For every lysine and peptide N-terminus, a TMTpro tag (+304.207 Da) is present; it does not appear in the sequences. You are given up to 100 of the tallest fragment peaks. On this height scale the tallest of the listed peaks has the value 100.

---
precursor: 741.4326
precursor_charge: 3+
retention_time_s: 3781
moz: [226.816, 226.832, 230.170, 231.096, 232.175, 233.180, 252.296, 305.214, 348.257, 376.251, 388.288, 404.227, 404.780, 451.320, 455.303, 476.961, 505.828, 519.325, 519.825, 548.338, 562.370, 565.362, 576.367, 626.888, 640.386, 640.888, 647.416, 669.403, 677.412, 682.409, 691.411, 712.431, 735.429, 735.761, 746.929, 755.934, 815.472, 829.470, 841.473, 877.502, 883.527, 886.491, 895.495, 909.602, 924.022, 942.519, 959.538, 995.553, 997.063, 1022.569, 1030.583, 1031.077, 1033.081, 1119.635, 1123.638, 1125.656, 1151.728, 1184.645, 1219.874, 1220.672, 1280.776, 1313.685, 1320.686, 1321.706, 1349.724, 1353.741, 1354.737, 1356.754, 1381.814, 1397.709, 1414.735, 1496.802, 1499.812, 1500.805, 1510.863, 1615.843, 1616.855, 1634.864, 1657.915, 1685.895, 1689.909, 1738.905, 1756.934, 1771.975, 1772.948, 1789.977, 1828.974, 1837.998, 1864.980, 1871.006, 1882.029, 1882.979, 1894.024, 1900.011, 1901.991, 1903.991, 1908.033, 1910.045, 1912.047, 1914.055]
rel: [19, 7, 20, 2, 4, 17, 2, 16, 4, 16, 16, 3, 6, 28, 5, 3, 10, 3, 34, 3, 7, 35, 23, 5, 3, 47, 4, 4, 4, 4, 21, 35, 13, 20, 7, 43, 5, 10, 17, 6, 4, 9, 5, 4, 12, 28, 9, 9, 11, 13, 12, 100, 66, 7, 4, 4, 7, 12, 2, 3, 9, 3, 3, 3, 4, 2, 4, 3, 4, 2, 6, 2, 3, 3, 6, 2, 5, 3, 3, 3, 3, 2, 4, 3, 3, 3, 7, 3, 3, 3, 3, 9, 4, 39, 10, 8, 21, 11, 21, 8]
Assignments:
mz,ion
451.320,y1
565.362,y2
712.431,y3
841.473,y4
942.519,y5
1184.645,y7
1313.685,y8
1414.735,y9
924.022,y10²⁺
376.251,b1
404.780,b2²⁺
909.602,b3
455.303,b3²⁺
519.825,b4²⁺
1151.728,b5
576.367,b5²⁺
1280.776,b6
640.888,b6²⁺
1381.814,b7
691.411,b7²⁺
1510.863,b8
755.934,b8²⁺
1657.915,b9
829.470,b9²⁺
1771.975,b10
886.491,b10²⁺
548.338,y2-NH3
1397.709,y9-NH3
682.409,b7-H2O²⁺
746.929,b8-H2O²⁺
348.257,a1
735.429,parent-H2O³⁺
735.761,parent-NH3³⁺
231.096,internal TE
305.214,intact tag
Proposed peptide: AKTELETEFNK (high)
PTMs: only the fixed ones
Monoisotopic mass: 2221.2776 Da
Error: -0.7 ppm
Explained intensity: 46%
Cleavages seen: 10 of 10
Source protein: OmpH protein (ompH, Q6MMX8)
Residues: 41-51
Residues whose order the peaks leave open: none

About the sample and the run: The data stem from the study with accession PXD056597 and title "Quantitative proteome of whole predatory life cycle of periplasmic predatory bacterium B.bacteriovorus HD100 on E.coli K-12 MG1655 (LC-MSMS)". The sample is from Bdellovibrio bacteriovorus HD100. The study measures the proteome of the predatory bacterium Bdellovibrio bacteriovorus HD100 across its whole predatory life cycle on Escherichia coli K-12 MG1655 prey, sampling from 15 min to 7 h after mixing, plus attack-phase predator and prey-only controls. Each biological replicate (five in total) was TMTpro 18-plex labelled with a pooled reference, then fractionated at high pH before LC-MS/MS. Experimental condition: strain: HD100 and K-12 MG1655; material: cell pellet; genotype: wild type; medium: Ca/HEPES buffer. Protein cleavage by trypsin. The experiment used Orbitrap Fusion Lumos as its mass spectrometer.